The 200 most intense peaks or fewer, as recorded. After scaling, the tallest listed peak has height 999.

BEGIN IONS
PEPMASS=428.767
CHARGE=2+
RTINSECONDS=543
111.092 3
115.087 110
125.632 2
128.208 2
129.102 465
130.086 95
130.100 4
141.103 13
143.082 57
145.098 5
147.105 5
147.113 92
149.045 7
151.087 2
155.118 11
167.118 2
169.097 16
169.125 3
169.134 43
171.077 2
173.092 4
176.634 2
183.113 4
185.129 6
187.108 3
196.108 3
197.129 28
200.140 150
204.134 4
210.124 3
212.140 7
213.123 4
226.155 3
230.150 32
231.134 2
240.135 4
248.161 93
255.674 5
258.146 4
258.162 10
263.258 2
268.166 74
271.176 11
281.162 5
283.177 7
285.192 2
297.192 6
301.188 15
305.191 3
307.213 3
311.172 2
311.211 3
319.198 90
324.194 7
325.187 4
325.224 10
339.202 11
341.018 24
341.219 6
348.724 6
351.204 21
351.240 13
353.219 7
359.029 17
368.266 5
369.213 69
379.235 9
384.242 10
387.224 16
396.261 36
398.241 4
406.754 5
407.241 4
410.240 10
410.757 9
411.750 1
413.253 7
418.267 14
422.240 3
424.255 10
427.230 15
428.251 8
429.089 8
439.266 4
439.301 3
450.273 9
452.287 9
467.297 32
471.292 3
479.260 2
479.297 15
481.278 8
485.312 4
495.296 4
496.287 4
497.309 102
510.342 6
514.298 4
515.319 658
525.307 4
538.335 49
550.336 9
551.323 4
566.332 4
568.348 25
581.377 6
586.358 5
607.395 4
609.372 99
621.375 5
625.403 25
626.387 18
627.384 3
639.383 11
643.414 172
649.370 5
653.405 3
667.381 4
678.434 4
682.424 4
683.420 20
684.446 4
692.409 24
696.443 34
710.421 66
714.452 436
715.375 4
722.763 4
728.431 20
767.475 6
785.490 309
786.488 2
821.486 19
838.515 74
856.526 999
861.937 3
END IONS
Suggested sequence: AAAKPVATK
P(correct): 99%
Alternative assignments: none close
Modifications: none; Calculated mass: 855.5178 Da; Explained intensity: 87%; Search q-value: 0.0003; Protein match: Collagen alpha-3(VI) chain (COL6A3, P12111); Measured neutral mass: 855.519 Da; Residues whose order the peaks leave open: none
What each peak is:
a2 115.087
y1-H2O 129.102
y1-NH3 130.086
b2 143.082
int(AT-CO) 145.098
y1 147.113
int(PV-CO) 169.134
int(AT) 173.092
b3-H2O 196.108
int(PV) 197.129
int(AK) 200.140
int(KP) 226.155
y2-H2O 230.150
y2-NH3 231.134
y2 248.161
y5(2+) 258.162
int(PVA) 268.166
int(AAK) 271.176
int(AKP) 297.192
y3-H2O 301.188
b7(2+) 305.191
y3 319.198
b4-NH3 325.187
int(KPV) 325.224
y7-H2O(2+) 348.724
int(PVAT) 369.213
y8-H2O(2+) 384.242
int(AKPV) 396.261
y4 418.267
b5-NH3 422.240
b5 439.266
y5-H2O 497.309
a6 510.342
y5 515.319
b6 538.335
a7 581.377
b7 609.372
y6-H2O 625.403
y6-NH3 626.387
y6 643.414
a8 682.424
b8-H2O 692.409
y7-H2O 696.443
b8 710.421
y7 714.452
y8-H2O 767.475
y8 785.490
y8 isotope 786.488
precursor 856.526

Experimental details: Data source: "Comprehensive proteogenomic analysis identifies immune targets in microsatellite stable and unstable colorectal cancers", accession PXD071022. The sample derives from Homo sapiens. Experimental condition: material: primary tumor tissue (colon); clinical group: colorectal adenocarcinoma; extract: HLA class I peptides (W6/32 immunoprecipitation). There was no protease digestion in this experiment. Spectra were acquired on Orbitrap Ascend.